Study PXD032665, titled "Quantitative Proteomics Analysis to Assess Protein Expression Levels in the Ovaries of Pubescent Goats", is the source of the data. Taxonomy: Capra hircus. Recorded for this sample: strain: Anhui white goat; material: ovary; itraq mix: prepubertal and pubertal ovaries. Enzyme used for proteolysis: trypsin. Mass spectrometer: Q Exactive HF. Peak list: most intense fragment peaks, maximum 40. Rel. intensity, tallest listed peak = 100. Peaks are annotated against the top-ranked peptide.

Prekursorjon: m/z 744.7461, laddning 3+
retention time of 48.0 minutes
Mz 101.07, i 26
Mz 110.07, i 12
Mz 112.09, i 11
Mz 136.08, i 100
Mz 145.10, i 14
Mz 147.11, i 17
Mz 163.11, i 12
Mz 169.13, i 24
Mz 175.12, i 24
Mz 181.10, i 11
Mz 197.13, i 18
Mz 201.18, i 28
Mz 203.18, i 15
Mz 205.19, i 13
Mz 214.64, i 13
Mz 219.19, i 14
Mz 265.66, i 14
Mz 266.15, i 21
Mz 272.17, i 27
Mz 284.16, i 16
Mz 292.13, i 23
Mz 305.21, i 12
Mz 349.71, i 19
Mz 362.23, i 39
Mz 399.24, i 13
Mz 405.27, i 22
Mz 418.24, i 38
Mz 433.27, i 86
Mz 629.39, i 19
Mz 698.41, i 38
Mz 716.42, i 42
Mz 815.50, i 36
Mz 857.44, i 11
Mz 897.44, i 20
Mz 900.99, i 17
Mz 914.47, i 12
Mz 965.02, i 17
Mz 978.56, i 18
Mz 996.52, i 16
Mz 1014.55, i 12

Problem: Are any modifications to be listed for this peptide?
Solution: Modified: yes (an iTRAQ 8-plex tag on the N-terminus).

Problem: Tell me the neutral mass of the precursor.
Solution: Applying (m/z − 1.00728) × 3 yields 2231.216 Da.

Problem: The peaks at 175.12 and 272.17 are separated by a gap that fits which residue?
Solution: The gap amounts to 97.05; the matching residue is proline (P) at residue mass 97.05.

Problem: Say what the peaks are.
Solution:
101.07  immonium Q
112.09  immonium R-NH3
136.08  immonium Y
169.13  internal-PV-CO
175.12  y1
197.13  internal-PV
214.64  y3++
266.15  internal-PVS-H2O
272.17  y2
284.16  internal-PVS
292.13  internal-YQ
362.23  b1
405.27  a2
433.27  b2
629.39  b4
698.41  b5-H2O
716.42  b5
815.50  b6
897.44  y7-NH3
914.47  y7
978.56  b7
996.52  y8-NH3

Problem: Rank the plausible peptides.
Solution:
1. (itraq8)-GAPVSVYQIVVEEERPR - confident

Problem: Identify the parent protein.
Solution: protein-tyrosine-phosphatase (PTPRM, A0A452EPU8), residues 634 to 650; the same sequence is also encoded elsewhere (other genes: 2).